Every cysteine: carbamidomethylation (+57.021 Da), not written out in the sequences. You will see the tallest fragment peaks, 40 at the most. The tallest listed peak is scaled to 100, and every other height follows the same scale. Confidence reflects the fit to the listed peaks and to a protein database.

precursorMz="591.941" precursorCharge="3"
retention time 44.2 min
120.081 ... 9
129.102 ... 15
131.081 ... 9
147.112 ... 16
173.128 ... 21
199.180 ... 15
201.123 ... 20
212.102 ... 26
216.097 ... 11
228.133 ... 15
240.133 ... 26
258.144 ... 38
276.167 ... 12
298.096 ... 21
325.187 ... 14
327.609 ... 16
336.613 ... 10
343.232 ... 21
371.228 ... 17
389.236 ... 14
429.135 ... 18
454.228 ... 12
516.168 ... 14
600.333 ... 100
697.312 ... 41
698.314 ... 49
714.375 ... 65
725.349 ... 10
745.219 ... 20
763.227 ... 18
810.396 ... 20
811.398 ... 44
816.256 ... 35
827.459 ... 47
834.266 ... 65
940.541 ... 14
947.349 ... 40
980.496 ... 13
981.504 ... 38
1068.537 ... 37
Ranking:
1. CHMSCSALLNPNLEK	firm
Monoisotopic mass: 1772.8008 Da | Share of listed intensity explained: 60% | Source protein: Lysozyme-like protein 4 (LYZL4, Q96KX0) | Position in protein: 92-106 | Organism: Homo sapiens | Precursor neutral mass: 1772.801 Da | Order not shown by the fragments: C1-H2, C5-S6, P11-N12, L13-E14
Assigned peaks:
mz,ion
129.102,y1-H2O
147.112,y1
212.102,NP internal
228.133,LN internal
258.144,y2-H2O
298.096,b2
325.187,LNP internal
371.228,y3-H2O
389.236,y3
429.135,b3
454.228,PNLE internal
516.168,b4
600.333,y5
714.375,y6
745.219,b6-H2O
763.227,b6
816.256,b7-H2O
827.459,y7
834.266,b7
940.541,y8
947.349,b8

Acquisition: Origin (species): Homo sapiens. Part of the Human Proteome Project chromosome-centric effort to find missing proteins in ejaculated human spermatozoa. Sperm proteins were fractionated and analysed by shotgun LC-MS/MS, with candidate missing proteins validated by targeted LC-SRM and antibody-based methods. Sample conditions: material: ejaculated spermatozoa. Digest: trypsin. Frag. method: HCD.